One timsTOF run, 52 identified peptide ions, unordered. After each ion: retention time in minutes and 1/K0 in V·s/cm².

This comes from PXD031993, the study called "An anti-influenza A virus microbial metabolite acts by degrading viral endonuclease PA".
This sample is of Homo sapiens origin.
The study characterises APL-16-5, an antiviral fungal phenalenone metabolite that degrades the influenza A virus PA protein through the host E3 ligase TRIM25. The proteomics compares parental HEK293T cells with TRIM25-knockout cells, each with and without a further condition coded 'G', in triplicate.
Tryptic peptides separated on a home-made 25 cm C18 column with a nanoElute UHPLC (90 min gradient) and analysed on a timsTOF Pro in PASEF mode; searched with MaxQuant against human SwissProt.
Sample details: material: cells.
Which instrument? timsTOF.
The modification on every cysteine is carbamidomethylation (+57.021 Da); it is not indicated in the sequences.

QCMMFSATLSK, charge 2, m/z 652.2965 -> 1/K0 0.965, RT 43.8 min
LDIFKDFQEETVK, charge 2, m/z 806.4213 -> 1/K0 1.085, RT 60.3 min
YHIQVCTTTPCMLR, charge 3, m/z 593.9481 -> 1/K0 0.847, RT 40.5 min
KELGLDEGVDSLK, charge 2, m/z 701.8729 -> 1/K0 1.002, RT 33.1 min
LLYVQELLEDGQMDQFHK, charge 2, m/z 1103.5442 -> 1/K0 1.293, RT 76.8 min
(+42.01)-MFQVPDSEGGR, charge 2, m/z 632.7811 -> 1/K0 0.934, RT 55.6 min
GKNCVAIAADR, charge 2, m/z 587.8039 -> 1/K0 0.904, RT 9.3 min
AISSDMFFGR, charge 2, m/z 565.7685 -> 1/K0 0.891, RT 51.8 min
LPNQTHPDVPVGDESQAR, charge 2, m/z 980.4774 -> 1/K0 1.131, RT 21.5 min
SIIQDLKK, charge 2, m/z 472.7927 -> 1/K0 0.830, RT 21.4 min
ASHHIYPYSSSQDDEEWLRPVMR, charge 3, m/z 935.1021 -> 1/K0 1.049, RT 44.3 min
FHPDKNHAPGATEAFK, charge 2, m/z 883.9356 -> 1/K0 1.097, RT 11.0 min
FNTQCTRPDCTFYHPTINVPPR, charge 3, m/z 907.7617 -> 1/K0 1.073, RT 41.9 min
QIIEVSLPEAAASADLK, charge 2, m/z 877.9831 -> 1/K0 1.114, RT 64.1 min
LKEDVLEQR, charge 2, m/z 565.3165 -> 1/K0 0.920, RT 15.8 min
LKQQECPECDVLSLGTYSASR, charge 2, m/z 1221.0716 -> 1/K0 1.293, RT 45.8 min
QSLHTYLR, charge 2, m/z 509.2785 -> 1/K0 0.870, RT 15.7 min
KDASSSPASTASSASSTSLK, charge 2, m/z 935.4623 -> 1/K0 1.174, RT 10.2 min
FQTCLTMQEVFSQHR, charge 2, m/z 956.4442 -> 1/K0 1.177, RT 53.9 min
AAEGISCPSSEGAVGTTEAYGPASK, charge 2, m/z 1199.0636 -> 1/K0 1.268, RT 31.6 min
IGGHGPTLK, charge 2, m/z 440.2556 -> 1/K0 0.817, RT 8.2 min
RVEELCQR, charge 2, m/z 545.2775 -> 1/K0 0.875, RT 7.5 min
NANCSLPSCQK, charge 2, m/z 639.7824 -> 1/K0 0.937, RT 9.2 min
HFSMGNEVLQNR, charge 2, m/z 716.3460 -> 1/K0 1.008, RT 27.7 min
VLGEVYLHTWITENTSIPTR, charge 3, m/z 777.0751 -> 1/K0 0.951, RT 70.6 min
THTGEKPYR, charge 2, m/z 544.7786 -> 1/K0 0.849, RT 4.0 min
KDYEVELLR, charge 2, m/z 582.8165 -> 1/K0 0.909, RT 33.5 min
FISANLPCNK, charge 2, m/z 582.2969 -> 1/K0 0.902, RT 30.6 min
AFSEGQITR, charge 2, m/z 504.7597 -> 1/K0 0.845, RT 17.5 min
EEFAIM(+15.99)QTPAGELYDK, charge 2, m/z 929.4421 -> 1/K0 1.132, RT 50.3 min
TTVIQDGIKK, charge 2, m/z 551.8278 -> 1/K0 0.904, RT 12.3 min
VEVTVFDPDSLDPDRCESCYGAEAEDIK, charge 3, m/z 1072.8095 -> 1/K0 1.057, RT 62.3 min
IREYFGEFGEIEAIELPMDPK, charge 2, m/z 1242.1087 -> 1/K0 1.335, RT 79.1 min
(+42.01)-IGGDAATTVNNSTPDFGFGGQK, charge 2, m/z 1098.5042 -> 1/K0 1.213, RT 55.9 min
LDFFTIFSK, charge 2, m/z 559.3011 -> 1/K0 0.881, RT 83.3 min
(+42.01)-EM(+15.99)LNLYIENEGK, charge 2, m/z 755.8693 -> 1/K0 1.021, RT 31.2 min
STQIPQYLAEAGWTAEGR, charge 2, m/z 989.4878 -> 1/K0 1.170, RT 62.5 min
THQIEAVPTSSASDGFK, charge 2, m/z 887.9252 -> 1/K0 1.116, RT 24.8 min
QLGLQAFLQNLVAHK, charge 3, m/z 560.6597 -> 1/K0 0.839, RT 82.7 min
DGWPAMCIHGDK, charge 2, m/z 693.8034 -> 1/K0 0.987, RT 36.6 min
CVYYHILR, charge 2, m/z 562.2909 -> 1/K0 0.921, RT 29.4 min
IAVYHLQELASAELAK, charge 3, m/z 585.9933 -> 1/K0 0.887, RT 56.1 min
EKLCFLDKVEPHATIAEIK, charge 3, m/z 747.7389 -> 1/K0 0.988, RT 47.4 min
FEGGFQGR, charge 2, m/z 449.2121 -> 1/K0 0.795, RT 16.0 min
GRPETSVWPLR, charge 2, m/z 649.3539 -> 1/K0 0.958, RT 35.8 min
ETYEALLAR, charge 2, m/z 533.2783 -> 1/K0 0.869, RT 39.5 min
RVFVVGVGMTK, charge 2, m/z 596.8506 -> 1/K0 0.950, RT 34.7 min
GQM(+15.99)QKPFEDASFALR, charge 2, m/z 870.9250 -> 1/K0 1.102, RT 39.8 min
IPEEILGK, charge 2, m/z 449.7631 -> 1/K0 0.822, RT 58.6 min
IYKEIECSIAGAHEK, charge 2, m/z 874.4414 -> 1/K0 1.107, RT 23.8 min
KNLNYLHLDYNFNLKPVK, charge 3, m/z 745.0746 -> 1/K0 0.985, RT 51.0 min
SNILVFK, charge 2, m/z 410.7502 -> 1/K0 0.760, RT 41.3 min